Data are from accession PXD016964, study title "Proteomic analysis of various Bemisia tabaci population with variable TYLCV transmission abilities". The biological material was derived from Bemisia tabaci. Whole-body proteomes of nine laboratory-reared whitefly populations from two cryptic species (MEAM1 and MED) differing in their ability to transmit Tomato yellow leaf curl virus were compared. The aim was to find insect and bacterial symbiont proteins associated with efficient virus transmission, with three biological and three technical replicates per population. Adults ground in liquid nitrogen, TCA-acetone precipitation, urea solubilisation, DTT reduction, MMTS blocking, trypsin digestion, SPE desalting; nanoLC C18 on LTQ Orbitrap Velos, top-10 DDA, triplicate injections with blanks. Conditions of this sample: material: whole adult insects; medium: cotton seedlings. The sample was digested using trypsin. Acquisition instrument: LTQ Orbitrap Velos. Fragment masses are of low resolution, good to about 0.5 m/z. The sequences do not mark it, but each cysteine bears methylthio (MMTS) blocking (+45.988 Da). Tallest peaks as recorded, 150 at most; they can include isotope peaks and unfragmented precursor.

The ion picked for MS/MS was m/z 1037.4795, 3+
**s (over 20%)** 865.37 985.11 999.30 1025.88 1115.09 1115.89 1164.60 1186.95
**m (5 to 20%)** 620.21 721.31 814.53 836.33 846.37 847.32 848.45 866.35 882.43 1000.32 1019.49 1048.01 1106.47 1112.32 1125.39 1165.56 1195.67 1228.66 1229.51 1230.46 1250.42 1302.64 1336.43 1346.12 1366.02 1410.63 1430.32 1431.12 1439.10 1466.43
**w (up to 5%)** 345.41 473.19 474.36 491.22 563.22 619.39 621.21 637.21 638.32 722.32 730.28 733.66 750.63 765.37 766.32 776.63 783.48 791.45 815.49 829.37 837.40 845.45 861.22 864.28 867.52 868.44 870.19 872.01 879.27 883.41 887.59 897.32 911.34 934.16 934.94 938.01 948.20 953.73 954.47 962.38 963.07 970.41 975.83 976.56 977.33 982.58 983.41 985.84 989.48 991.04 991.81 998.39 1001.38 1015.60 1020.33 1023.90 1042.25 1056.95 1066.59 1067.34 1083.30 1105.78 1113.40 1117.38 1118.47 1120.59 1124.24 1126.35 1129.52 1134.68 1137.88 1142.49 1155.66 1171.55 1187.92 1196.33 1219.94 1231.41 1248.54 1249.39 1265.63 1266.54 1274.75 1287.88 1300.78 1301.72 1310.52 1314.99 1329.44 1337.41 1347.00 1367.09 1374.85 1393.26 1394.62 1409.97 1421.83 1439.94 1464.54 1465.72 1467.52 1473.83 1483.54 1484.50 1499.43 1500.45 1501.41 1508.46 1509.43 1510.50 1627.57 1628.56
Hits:
* QYESFKVPYPEDKYSHIYDSAAEESK (confidence 99%)
Calculated mass: 3109.4193 Da | Precursor error: -0.8 ppm | Explained intensity: 48% | Cleavages seen: 14 of 25 | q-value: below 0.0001 | Protein: ATP synthase subunit d, mitochondrial (BEMITA_LOCUS1298, A0A9N9ZY25) | Position in protein: 72-97 | Organism: Bemisia tabaci | Observed mass: 3109.417 Da | Stretches of unproven order: Q1-E3, S4-F5, P10-E11, K13-S15, S20-E24, S25-K26
Identified fragments: 637.21 (b5-18), 721.31 (y7), 722.32 (y7 M+1), 765.37 (b6-18), 814.53 (y14^2), 836.33 (y8), 837.40 (y8 M+1), 865.37 (b7-17), 866.35 (b7-17 M+1), 872.01 (y15^2), 882.43 (b7), 883.41 (b7 M+1), 985.11 (y17^2), 999.30 (y9), 1000.32 (y9 M+1), 1066.59 (y18^2), 1106.47 (y19-17^2 or y19-18^2), 1112.32 (y10), 1113.40 (y10 M+1), 1115.09 (y19^2), 1142.49 (b9), 1164.60 (y20^2), 1186.95 (b19-17^2 or b19-18^2), 1195.67 (b19^2), 1228.66 (y21^2), 1249.39 (y11), 1346.12 (y23^2), 1366.02 (b23-17^2 or b23-18^2), 1430.32 (b24-18^2), 1439.10 (b24^2), 1627.57 (y14), 1628.56 (y14 M+1)